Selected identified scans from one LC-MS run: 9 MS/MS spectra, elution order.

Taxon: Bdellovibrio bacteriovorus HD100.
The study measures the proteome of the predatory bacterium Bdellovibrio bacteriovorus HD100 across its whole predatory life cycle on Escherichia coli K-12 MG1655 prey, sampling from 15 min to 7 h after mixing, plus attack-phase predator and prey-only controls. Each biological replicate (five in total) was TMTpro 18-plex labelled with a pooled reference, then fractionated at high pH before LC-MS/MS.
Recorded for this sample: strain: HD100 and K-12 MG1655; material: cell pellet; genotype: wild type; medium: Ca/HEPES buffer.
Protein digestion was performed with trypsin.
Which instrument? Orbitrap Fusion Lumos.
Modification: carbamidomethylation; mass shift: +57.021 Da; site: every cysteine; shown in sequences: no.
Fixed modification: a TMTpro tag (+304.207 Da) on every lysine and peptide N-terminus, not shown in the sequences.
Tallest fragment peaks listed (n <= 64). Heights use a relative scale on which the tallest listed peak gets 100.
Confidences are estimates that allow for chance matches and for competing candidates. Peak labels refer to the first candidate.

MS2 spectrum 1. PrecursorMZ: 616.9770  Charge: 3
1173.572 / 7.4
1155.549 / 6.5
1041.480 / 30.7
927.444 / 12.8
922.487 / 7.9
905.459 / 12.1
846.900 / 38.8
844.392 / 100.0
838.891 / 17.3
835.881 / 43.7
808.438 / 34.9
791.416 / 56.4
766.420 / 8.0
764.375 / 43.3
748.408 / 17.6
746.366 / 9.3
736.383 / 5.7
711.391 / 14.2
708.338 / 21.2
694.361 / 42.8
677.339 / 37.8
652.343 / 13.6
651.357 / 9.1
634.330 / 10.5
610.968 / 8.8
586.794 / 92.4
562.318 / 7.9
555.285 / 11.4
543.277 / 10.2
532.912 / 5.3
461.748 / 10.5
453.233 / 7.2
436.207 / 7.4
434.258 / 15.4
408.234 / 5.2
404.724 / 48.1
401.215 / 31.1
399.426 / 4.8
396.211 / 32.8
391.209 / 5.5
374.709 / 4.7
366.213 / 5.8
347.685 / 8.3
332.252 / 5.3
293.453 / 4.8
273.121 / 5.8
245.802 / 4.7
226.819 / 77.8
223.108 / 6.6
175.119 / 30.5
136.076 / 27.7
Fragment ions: 136.076 = imm Y | 175.119 = y1 | 347.685 = y6-NH3^2 | 396.211 = y7-NH3^2 | 401.215 = y3 | 404.724 = y7^2 | 408.234 = PPGR internal | 434.258 = b1 | 453.233 = y8-NH3^2 | 461.748 = y8^2 | 543.277 = y9^2 | 562.318 = b2 | 586.794 = y10^2 | 610.968 = precursor-H2O^3 | 634.330 = PPGRPE internal | 677.339 = b3 | 694.361 = y6-NH3 | 708.338 = y12^2 | 711.391 = y6 | 736.383 = a4 | 746.366 = b4-H2O | 764.375 = b4 | 791.416 = y7-NH3 | 808.438 = y7 | 905.459 = y8-NH3 | 922.487 = y8 | 927.444 = b5 | 1041.480 = b6 | 1155.549 = y10-NH3
Top candidate: EQDSYNPPGRPER (confidence 99%)
Chemical formula: C72[13C]7H122N22[15N]2O27 | Share of listed intensity explained: 63% | From protein: Uncharacterized protein (Bd3701, Q6MH57) | Location: 189-201 | Organism: Bdellovibrio bacteriovorus | Observed mass: 1847.909 Da

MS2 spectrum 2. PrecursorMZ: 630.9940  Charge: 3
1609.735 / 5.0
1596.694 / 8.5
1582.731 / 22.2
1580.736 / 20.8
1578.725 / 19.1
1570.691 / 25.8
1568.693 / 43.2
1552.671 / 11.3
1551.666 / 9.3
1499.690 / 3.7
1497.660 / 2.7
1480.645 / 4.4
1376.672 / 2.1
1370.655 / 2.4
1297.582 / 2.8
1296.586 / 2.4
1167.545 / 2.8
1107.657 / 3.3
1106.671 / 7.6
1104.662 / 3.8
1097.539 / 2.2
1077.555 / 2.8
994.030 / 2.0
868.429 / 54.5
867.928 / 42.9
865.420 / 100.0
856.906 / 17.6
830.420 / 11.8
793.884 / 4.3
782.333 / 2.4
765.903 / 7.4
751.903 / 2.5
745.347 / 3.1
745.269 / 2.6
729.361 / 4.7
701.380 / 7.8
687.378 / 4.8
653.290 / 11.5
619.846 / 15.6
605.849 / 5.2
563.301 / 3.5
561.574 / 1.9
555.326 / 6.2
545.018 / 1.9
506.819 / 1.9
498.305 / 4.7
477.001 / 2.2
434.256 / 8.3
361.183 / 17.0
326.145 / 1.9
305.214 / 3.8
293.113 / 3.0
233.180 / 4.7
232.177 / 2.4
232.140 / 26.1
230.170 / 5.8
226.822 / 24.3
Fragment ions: 232.140 = y2 | 305.214 = whole tag | 361.183 = y3 | 434.256 = b1 | 498.305 = b3^2 | 555.326 = b4^2 | 563.301 = b2 | 619.846 = b5^2 | 653.290 = y5 | 701.380 = b6^2 | 729.361 = y9^2 | 765.903 = b7^2 | 782.333 = y6 | 830.420 = b8^2
Top candidate: EEKNEYEEGR (confidence 99%)
Chemical formula: C68[13C]14H129N17[15N]4O29 | Share of listed intensity explained: 21% | From protein: DNA 3'-5' helicase (pcrA, Q6MI36) | Location: 328-337 | Organism: Bdellovibrio bacteriovorus | Observed mass: 1889.960 Da

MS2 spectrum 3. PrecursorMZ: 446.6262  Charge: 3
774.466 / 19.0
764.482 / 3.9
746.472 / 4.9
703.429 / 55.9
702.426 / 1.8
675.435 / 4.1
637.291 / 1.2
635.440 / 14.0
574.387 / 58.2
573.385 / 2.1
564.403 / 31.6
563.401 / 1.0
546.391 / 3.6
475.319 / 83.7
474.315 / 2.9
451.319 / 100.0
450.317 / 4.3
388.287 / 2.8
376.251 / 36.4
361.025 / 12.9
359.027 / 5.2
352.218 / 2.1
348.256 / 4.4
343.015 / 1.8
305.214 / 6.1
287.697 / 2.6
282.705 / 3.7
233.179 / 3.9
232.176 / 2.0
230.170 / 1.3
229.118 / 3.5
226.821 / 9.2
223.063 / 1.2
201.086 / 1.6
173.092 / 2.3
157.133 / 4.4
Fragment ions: 173.092 = EA-CO internal | 201.086 = EA internal | 229.118 = VE internal | 282.705 = y2^2 | 305.214 = whole tag | 348.256 = a1 | 376.251 = b1 | 451.319 = y1 | 475.319 = b2 | 546.391 = a3 | 564.403 = y2 | 574.387 = b3 | 635.440 = y3 | 675.435 = a4 | 703.429 = b4 | 746.472 = y4-H2O | 764.482 = y4 | 774.466 = b5
Top candidate: AVVEALK (confidence 99%)
Chemical formula: C49[13C]14H110N10[15N]4O16 | Share of listed intensity explained: 87% | Observed mass: 1336.857 Da

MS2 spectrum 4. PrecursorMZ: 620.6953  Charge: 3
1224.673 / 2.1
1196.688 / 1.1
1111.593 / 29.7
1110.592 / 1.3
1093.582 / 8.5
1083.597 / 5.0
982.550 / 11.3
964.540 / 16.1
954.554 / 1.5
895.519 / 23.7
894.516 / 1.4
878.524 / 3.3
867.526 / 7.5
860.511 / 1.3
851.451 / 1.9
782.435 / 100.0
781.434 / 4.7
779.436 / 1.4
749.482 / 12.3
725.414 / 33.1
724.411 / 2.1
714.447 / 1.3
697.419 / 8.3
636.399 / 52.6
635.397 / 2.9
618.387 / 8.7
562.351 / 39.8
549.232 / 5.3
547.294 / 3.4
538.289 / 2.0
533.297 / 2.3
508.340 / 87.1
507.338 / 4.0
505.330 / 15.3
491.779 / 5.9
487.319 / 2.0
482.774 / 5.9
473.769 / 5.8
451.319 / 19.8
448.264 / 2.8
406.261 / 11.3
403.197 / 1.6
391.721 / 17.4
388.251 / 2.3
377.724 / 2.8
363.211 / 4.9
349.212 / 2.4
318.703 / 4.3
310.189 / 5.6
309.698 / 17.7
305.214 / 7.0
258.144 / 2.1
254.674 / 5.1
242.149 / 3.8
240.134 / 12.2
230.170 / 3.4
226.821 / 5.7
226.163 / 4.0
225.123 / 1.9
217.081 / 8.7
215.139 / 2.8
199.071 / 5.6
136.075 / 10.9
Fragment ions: 136.075 = imm Y | 199.071 = SE-H2O internal | 217.081 = SE internal | 226.163 = y1^2 | 240.134 = GLS-H2O internal | 242.149 = IQ internal | 254.674 = y2^2 | 258.144 = GLS internal | 305.214 = whole tag | 310.189 = y3-NH3^2 | 318.703 = y3^2 | 406.261 = b1 | 451.319 = y1 | 487.319 = b2-H2O | 505.330 = b2 | 508.340 = y2 | 562.351 = b3 | 618.387 = y3-H2O | 636.399 = y3 | 697.419 = a4 | 725.414 = b4 | 749.482 = y4 | 782.435 = b5 | 860.511 = y5-H2O | 867.526 = a6 | 878.524 = y5 | 895.519 = b6 | 954.554 = a7 | 964.540 = b7-H2O | 982.550 = b7 | 1083.597 = a8 | 1093.582 = b8-H2O | 1111.593 = b8 | 1196.688 = a9 | 1224.673 = b9
Top candidate: TVGYGLSEIQGK (confidence 99%)
Chemical formula: C71[13C]14H140N16[15N]4O25 | Share of listed intensity explained: 83% | From protein: Methyl-accepting chemotaxis protein (mcpA, Q6MJE7) | Location: 320-331 | Organism: Bdellovibrio bacteriovorus | Observed mass: 1859.064 Da

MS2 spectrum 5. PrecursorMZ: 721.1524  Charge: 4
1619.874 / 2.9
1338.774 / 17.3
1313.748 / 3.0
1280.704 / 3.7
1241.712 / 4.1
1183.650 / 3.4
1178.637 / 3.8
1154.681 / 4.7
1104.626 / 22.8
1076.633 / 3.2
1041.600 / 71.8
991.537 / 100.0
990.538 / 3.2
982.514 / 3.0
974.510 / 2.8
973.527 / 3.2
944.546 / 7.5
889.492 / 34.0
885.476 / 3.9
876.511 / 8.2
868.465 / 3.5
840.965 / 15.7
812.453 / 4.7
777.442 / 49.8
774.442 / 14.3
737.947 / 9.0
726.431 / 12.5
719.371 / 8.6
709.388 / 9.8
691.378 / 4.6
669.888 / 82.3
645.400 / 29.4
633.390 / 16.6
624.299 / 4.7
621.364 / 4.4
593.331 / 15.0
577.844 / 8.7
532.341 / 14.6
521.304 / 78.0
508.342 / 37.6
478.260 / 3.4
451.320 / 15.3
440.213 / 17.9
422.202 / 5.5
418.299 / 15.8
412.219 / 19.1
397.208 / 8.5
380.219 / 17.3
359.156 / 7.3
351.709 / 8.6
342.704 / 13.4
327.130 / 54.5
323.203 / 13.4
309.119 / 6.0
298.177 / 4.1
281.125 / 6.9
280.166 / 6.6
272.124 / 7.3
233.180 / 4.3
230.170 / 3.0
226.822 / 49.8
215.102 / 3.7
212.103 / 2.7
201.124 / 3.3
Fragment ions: 201.124 = SL internal | 212.103 = PGG internal | 215.102 = VD internal | 272.124 = GVD internal | 280.166 = LPS-H2O internal | 298.177 = LPS internal | 323.203 = y3^2 | 327.130 = PGGD internal | 359.156 = SGVD internal | 397.208 = PGIE internal | 418.299 = b1 | 440.213 = PGGDL internal | 451.320 = y1 | 508.342 = y2 | 521.304 = y7^2 | 532.341 = b2 | 577.844 = y8^2 | 593.331 = y15^3 | 621.364 = y9^2 | 633.390 = b3 | 645.400 = y3 | 669.888 = y10^2 | 726.431 = y11^2 | 774.442 = y4 | 777.442 = b5 | 812.453 = y13^2 | 840.965 = y14^2 | 876.511 = b6 | 889.492 = y15^2 | 944.546 = y6 | 973.527 = b7-H2O | 974.510 = b7-NH3 | 991.537 = b7 | 1041.600 = y7 | 1076.633 = a8 | 1104.626 = b8 | 1154.681 = y8 | 1241.712 = y9 | 1338.774 = y10
Top candidate: LNTSGVDLPGGDLPSLPGIEHGK (confidence 99%)
Chemical formula: C115[13C]14H211N29[15N]4O40 | Share of listed intensity explained: 80% | From protein: Uncharacterized protein (Bd0523, Q6MQE7) | Location: 367-389 | Organism: Bdellovibrio bacteriovorus | Observed mass: 2880.580 Da

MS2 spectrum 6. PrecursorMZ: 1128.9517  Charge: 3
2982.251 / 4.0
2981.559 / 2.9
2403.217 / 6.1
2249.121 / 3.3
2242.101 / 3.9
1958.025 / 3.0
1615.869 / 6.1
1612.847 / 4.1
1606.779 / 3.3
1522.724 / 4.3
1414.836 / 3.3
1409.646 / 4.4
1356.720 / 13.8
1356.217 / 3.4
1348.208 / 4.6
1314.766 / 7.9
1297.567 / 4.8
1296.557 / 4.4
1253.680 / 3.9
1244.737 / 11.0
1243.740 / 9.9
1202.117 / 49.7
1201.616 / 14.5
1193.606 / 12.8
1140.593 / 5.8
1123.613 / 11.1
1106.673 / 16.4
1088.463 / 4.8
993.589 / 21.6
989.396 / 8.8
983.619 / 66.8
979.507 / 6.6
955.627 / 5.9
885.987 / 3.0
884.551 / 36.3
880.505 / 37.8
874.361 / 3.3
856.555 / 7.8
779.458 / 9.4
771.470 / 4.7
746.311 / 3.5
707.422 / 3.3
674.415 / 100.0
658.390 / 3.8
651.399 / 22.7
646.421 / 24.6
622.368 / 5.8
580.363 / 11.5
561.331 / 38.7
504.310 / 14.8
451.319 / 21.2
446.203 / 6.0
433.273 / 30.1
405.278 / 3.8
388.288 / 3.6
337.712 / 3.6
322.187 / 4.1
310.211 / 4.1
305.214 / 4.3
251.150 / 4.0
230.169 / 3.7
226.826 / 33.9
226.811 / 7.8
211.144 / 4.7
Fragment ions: 211.144 = LP internal | 251.150 = HL internal | 305.214 = whole tag | 310.211 = PLV internal | 322.187 = AHL internal | 405.278 = a1 | 433.273 = b1 | 446.203 = PGYQ internal | 451.319 = y1 | 504.310 = b2 | 561.331 = b3 | 580.363 = y2 | 622.368 = y8^2 | 646.421 = a4 | 651.399 = y3 | 674.415 = b4 | 707.422 = y10^2 | 771.470 = b5 | 779.458 = y4 | 856.555 = a6 | 880.505 = y5 | 884.551 = b6 | 885.987 = y13^2 | 955.627 = a7 | 983.619 = b7 | 993.589 = y6 | 1106.673 = y7 | 1201.616 = y19^2 | 1243.740 = y8 | 1244.737 = y8+i | 1314.766 = y9 | 1356.217 = y22^2
Top candidate: QAGLPLVPGYQGENQDVAHLITQAEK (confidence 99%)
Chemical formula: C138[13C]14H244N36[15N]4O46 | Share of listed intensity explained: 70% | From protein: Pyruvate carboxylase (Bd3578, Q6MHG7) | Location: 127-152 | Organism: Bdellovibrio bacteriovorus | Observed mass: 3383.833 Da

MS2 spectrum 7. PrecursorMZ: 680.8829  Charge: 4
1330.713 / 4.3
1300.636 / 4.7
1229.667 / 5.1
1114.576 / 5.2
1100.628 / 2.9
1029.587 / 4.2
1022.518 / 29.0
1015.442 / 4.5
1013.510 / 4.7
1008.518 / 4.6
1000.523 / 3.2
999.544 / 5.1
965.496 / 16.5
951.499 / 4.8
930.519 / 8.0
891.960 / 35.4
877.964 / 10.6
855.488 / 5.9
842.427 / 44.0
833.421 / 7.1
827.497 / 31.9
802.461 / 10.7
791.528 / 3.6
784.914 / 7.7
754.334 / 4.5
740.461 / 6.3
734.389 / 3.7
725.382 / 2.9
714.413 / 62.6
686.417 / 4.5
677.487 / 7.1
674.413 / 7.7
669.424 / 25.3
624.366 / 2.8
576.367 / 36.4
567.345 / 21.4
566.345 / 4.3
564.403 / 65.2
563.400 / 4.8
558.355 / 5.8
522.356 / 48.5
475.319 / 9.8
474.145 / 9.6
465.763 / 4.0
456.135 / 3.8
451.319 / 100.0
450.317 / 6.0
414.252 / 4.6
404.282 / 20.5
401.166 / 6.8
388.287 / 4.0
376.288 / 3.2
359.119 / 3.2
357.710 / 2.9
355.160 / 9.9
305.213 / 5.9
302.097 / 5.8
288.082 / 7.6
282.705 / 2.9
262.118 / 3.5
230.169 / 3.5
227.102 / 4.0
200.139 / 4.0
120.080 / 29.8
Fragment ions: 120.080 = imm F | 227.102 = PE internal | 262.118 = FN internal | 282.705 = y2^2 | 305.213 = whole tag | 355.160 = PEQ internal | 376.288 = a1 | 404.282 = b1 | 451.319 = y1 | 475.319 = b2 | 558.355 = b3-H2O | 564.403 = y2 | 576.367 = b3 | 677.487 = y3 | 725.382 = b11-H2O^2 | 734.389 = b11^2 | 784.914 = b12^2 | 791.528 = y4 | 802.461 = b5 | 833.421 = b13-H2O^2 | 842.427 = b13^2 | 891.960 = b14^2 | 930.519 = b6 | 965.496 = b15^2 | 1013.510 = b16-H2O^2 | 1022.518 = b16^2 | 1029.587 = b7 | 1100.628 = b8 | 1229.667 = b9 | 1330.713 = b10
Top candidate: VATPEQVAETHTDVFNILK (confidence 99%)
Chemical formula: C110[13C]14H200N26[15N]4O37 | Share of listed intensity explained: 59% | From protein: Triosephosphate isomerase (tpiA, Q6MP18) | Location: 173-191 | Organism: Bdellovibrio bacteriovorus | Observed mass: 2719.502 Da

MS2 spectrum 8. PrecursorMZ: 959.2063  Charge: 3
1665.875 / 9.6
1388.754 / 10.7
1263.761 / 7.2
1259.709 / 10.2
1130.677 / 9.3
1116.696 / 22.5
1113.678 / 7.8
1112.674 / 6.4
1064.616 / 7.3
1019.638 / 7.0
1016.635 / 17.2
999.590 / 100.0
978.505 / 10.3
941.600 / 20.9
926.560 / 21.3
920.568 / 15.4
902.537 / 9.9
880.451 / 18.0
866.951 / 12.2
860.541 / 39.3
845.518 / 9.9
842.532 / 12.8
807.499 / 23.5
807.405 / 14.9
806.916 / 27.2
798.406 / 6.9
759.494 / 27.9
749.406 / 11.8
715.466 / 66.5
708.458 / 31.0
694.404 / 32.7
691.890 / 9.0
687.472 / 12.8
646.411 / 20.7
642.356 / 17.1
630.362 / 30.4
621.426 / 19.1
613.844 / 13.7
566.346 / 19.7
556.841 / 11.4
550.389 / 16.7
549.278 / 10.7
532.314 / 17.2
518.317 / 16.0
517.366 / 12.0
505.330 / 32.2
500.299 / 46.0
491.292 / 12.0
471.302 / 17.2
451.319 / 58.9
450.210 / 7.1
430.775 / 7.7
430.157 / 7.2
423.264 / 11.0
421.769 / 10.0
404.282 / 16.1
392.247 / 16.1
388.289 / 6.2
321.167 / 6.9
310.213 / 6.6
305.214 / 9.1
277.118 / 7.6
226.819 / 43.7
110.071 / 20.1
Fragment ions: 110.071 = imm H | 277.118 = EF internal | 305.214 = whole tag | 310.213 = VIP internal | 404.282 = b1 | 423.264 = y5^2 | 430.157 = GNEE internal | 450.210 = PGHSA internal | 451.319 = y1 | 491.292 = y7-H2O^2 | 500.299 = y7^2 | 517.366 = b2 | 549.278 = PGHSAV internal | 550.389 = y2 | 556.841 = y8^2 | 621.426 = y3 | 646.411 = b3 | 708.458 = y4 | 759.494 = b4 | 842.532 = b5-H2O | 845.518 = y5 | 860.541 = b5 | 902.537 = y6 | 941.600 = b6-H2O | 999.590 = y7 | 1016.635 = b7 | 1112.674 = y8 | 1113.678 = y8+i | 1130.677 = b8 | 1259.709 = b9 | 1388.754 = b10
Top candidate: VLELTVGNEEFEVIPGHSAVK (confidence 99%)
Chemical formula: C118[13C]14H213N27[15N]4O39 | Share of listed intensity explained: 51% | From protein: ABC-type multidrug transport system substrate-binding protein (Bd1770, Q6MM72) | Location: 113-133 | Organism: Bdellovibrio bacteriovorus | Observed mass: 2874.597 Da

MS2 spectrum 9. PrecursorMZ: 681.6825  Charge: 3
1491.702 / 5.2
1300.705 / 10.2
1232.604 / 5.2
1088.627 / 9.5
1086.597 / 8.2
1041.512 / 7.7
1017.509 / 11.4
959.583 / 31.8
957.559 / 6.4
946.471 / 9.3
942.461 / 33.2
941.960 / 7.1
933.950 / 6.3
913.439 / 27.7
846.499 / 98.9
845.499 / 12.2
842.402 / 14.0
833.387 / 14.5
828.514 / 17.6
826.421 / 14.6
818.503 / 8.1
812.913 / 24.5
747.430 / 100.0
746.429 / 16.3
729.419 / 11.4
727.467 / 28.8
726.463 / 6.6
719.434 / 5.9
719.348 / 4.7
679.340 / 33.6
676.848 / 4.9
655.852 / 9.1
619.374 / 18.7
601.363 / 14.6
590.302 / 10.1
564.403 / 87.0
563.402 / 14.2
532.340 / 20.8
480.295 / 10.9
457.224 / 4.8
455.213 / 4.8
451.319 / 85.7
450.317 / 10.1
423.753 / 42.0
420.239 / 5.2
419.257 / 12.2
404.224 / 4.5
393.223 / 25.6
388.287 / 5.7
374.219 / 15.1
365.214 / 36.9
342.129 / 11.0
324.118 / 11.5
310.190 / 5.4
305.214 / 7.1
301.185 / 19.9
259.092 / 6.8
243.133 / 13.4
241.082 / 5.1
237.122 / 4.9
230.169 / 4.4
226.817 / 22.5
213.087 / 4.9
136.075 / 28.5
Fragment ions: 136.075 = imm Y | 305.214 = whole tag | 404.224 = y4 | 590.302 = y5 | 679.340 = b4 | 719.348 = y6 | 833.387 = y7 | 842.402 = b5 | 913.439 = b6 | 946.471 = y8 | 1017.509 = y9
Top candidate: AMGDYAIALNEWAASR (confidence 90%)
Chemical formula: C84[13C]7H140N22[15N]2O27S | Share of listed intensity explained: 14% | From protein: Outer membrane efflux protein (tolC, Q6MP65) | Location: 462-477 | Organism: Bdellovibrio bacteriovorus | Observed mass: 2042.026 Da